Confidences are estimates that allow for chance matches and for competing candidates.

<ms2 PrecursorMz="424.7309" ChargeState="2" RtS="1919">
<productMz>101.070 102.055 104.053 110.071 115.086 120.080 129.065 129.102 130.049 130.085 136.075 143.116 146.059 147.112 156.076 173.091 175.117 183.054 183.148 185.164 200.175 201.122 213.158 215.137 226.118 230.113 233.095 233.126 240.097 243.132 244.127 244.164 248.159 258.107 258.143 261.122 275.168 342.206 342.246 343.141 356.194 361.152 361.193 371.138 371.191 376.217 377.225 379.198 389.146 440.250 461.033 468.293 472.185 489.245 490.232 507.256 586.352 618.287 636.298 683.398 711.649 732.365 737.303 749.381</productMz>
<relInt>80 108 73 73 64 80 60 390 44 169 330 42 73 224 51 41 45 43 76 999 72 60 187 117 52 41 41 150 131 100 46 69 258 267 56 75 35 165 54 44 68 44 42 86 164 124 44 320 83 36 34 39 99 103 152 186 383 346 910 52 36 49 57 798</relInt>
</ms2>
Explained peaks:
| m/z | ion |
|---|---|
| 147.112 | y1+ +K |
| 248.159 | y2+ +T |
| 379.198 | y3+ +M |
| 507.256 | y4+ +Q |
| 636.298 | y5+ +E |
| 749.381 | y6+ +L |
| 213.158 | b2+ +VL |
| 129.102 | y1-H2O+ |
| 130.085 | y1-NH3+ |
| 489.245 | y4-H2O+ |
| 490.232 | y4-NH3+ |
| 618.287 | y5-H2O+ |
| 185.164 | a2+ |
| 215.137 | internal LE-CO |
| 230.113 | internal EQ-CO |
| 233.095 | internal MT |
| 240.097 | internal EQ-H2O |
| 243.132 | internal LE |
| 258.107 | internal EQ |
| 343.141 | internal QMT-H2O |
| 361.152 | internal QMT |
| 371.138 | internal EQM-H2O |
| 371.191 | internal LEQ |
| 389.146 | internal EQM |
| 101.070 | imm. Q |
| 102.055 | imm. E |
| 104.053 | imm. M |
ID: VLEQMTK
Certainty: 99%
Modified residues: none
Formula: C36H65N9O12S
Theoretical neutral mass: 847.4473 Da
Precursor error: -0.1 ppm
Backbone bonds with an ion: 6 of 6
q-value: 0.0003
Species: Blautia producta
Precursor neutral mass: 847.447 Da
Stretches of unproven order: none

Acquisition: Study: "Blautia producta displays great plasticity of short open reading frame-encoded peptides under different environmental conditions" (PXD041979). The sample was prepared from Blautia producta ATCC 27340 = DSM 2950. Sample details: strain: DSM 2950; genome: CP039126; material: cells; time: exponential phase; medium: YCFA; extract: low-molecular-weight fraction, basic depletion (ACN/TEAB). The peptides result from digestion with trypsin. The technique used to fragment the peptides was HCD.